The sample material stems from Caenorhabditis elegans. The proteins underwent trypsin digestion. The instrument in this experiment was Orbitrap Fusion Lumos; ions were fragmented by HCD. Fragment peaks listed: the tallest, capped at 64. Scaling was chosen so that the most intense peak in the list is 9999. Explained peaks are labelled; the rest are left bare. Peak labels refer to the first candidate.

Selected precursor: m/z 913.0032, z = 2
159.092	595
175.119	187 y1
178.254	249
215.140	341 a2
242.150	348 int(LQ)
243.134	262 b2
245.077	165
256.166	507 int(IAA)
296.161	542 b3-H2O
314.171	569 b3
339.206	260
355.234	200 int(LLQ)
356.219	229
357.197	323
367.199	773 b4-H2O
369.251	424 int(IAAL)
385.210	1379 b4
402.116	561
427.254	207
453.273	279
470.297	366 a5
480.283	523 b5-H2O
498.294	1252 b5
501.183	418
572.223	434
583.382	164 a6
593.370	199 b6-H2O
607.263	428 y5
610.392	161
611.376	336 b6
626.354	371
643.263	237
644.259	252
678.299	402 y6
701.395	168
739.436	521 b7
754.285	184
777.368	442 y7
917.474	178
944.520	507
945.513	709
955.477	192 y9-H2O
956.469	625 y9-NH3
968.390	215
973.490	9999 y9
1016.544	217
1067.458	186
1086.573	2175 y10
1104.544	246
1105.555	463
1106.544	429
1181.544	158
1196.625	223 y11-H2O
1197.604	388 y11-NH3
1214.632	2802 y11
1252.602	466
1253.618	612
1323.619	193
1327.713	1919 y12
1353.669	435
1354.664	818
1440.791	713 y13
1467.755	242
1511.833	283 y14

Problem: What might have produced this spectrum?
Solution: EIAALLQIPVVAGTC[+57.0215]NR
Confidence: 99%

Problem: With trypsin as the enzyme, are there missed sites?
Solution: No.